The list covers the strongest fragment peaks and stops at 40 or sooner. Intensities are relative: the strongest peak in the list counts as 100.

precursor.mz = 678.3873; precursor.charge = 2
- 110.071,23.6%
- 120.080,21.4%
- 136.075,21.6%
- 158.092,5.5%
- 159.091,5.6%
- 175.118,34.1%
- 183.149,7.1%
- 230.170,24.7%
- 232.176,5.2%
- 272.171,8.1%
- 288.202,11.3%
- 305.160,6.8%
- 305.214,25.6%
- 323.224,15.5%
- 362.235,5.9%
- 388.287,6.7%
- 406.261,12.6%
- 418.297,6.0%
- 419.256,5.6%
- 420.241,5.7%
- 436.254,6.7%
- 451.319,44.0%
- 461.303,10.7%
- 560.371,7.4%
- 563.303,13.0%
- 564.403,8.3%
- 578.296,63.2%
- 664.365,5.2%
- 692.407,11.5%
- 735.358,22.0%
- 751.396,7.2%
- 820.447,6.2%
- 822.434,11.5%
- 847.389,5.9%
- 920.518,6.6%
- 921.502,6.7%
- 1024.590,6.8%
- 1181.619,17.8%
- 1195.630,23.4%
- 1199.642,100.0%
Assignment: (tmtpro)-MVESAVIFR
Confidence: 0.99
Other possibilities: none
Calculated monoisotopic mass: 1354.7603 Da
Share of listed intensity explained: 23%
Bonds covered: 6 of 8
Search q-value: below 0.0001
From protein: Regulator of nonsense transcripts 2 (Upf2, A2AT37)
Location: 881-889
Protein's organism: Mus musculus
Ions assigned:
- 110.071,23.6% unknown
- 120.080,21.4% imm(F)
- 136.075,21.6% unknown
- 158.092,5.5% y1-NH3
- 159.091,5.6% unknown
- 175.118,34.1% y1
- 183.149,7.1% unknown
- 230.170,24.7% unknown
- 232.176,5.2% unknown
- 272.171,8.1% unknown
- 288.202,11.3% unknown
- 305.160,6.8% y2-NH3
- 305.214,25.6% cleaved tag
- 323.224,15.5% unknown
- 362.235,5.9% unknown
- 388.287,6.7% unknown
- 406.261,12.6% unknown
- 418.297,6.0% unknown
- 419.256,5.6% unknown
- 420.241,5.7% unknown
- 436.254,6.7% b1
- 451.319,44.0% unknown
- 461.303,10.7% unknown
- 560.371,7.4% unknown
- 563.303,13.0% unknown
- 564.403,8.3% unknown
- 578.296,63.2% unknown
- 664.365,5.2% b3
- 692.407,11.5% y6
- 735.358,22.0% unknown
- 751.396,7.2% b4
- 820.447,6.2% unknown
- 822.434,11.5% b5
- 847.389,5.9% unknown
- 920.518,6.6% y8
- 921.502,6.7% b6
- 1024.590,6.8% unknown
- 1181.619,17.8% unknown
- 1195.630,23.4% unknown
- 1199.642,100.0% unknown

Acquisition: The sample was obtained from Mus musculus. Conditions of this sample: material: chondrocytes; extract: total protein (unenriched); fraction: 09. The digest was prepared with trypsin. Instrument used: Orbitrap Fusion Lumos.